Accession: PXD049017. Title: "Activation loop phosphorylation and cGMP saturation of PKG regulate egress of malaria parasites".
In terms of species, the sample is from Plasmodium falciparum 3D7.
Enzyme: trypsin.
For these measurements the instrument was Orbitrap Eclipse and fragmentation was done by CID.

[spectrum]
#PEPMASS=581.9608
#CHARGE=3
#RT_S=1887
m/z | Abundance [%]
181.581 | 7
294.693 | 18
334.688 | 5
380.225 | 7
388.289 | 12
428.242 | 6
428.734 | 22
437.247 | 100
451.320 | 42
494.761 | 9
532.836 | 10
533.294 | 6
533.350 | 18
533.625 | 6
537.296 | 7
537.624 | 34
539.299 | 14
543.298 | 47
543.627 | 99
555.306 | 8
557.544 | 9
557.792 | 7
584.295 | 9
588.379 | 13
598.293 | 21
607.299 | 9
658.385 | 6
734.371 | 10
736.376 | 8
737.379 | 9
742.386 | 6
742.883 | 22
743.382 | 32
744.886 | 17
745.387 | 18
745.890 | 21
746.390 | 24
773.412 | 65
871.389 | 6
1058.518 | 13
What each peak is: y1 (451.320); y2 (588.379); y2^2 (294.693); y4^2 (380.225); y5^2 (437.247); y6^2 (494.761); b5 (871.389); y5-NH3^2 (428.734); b4-H3PO4 (658.385); b5-H3PO4 (773.412); b8-H3PO4 (1058.518); b9-H3PO4^2 (598.293)
Candidate: [TMTpro]-NLGS[Phospho]DNGNHK[TMTpro] (99%)
Modified residues: a TMTpro tag on the N-terminus, phosphorylation on S4 and a TMTpro tag on K10
Formula: C57[13C]14H117N18[15N]4O26P
Error: +0.4 ppm
Intensity explained: 40%
Bonds covered: 5 of 9
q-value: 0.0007
From protein: Amino acid transporter, putative (PF3D7_1208400, Q8I5W4)
Neutral mass: 1742.861 Da
Residues the ladder does not order: N1-S4, G7-N8